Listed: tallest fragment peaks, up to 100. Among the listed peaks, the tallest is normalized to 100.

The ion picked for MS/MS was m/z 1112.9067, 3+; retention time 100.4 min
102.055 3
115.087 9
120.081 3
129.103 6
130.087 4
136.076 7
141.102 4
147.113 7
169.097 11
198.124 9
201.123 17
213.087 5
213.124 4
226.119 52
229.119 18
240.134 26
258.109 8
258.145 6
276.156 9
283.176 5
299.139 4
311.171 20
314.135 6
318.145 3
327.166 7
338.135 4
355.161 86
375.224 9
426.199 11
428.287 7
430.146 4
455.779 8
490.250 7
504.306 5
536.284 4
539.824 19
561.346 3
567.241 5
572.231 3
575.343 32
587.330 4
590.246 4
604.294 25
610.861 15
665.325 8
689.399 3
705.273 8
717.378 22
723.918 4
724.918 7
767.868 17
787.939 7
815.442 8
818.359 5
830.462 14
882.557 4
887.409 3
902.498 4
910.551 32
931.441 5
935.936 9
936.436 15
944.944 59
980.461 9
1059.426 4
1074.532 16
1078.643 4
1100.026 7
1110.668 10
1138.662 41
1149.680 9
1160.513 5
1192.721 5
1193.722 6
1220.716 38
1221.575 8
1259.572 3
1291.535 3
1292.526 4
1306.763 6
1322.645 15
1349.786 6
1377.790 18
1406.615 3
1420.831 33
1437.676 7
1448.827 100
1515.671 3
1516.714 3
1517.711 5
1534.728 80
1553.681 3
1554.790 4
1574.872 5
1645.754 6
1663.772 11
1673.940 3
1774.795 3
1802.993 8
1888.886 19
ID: VEPGYLRPLIPAAAPQEPDTFEDIINDVEK (confidence 0.99)
Intensity explained: 75%
Cleavages seen: 18 of 29
Protein: Aromatic-L-amino-acid decarboxylase (DDC, P20711)
Precursor neutral mass: 3335.698 Da
Fragment ions: [(147.113, "y1"), (276.156, "y2"), (375.224, "y3"), (490.250, "y4"), (604.294, "y5"), (717.378, "y6"), (830.462, "y7"), (1074.532, "y9"), (1322.645, "y11"), (1437.676, "y12"), (1534.728, "y13"), (767.868, "y13^2"), (1663.772, "y14"), (1888.886, "y16"), (944.944, "y16^2"), (980.461, "y17^2"), (1100.026, "y20^2"), (1554.790, "y28^2"), (229.119, "b2"), (815.442, "b7"), (1138.662, "b10"), (1306.763, "b12"), (1377.790, "b13"), (689.399, "b13^2"), (1448.827, "b14"), (724.918, "b14^2"), (1673.940, "b16"), (1802.993, "b17"), (129.103, "y1-18"), (130.087, "y1-17"), (258.145, "y2-18"), (1516.714, "y13-18"), (1517.711, "y13-17"), (1645.754, "y14-18"), (1774.795, "y15-17"), (887.409, "y15-18^2"), (935.936, "y16-18^2"), (936.436, "y16-17^2"), (201.123, "a2"), (1110.668, "a10"), (1420.831, "a14"), (141.102, "internal PA-28"), (169.097, "internal PA"), (198.124, "internal PQ-28"), (213.087, "internal PD"), (226.119, "internal PQ"), (240.134, "internal PAA"), (258.109, "internal QE"), (311.171, "internal PAAA"), (314.135, "internal PDT"), (318.145, "internal PGY"), (355.161, "internal PQE"), (426.199, "internal APQE"), (536.284, "internal PAAAPQ"), (567.241, "internal PQEPD"), (587.330, "internal PGYLR"), (590.246, "internal PDTFE"), (705.273, "internal PDTFED"), (102.055, "imm. E"), (120.081, "imm. F"), (136.076, "imm. Y")]

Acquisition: The sample was taken from Homo sapiens. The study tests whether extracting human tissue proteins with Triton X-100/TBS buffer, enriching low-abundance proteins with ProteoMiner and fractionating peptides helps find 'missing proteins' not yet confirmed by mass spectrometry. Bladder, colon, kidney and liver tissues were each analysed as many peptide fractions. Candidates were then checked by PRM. Sample details: material: kidney tissue; method: LC-MS/MS, Q Exactive HF. Spectra were acquired by HCD fragmentation.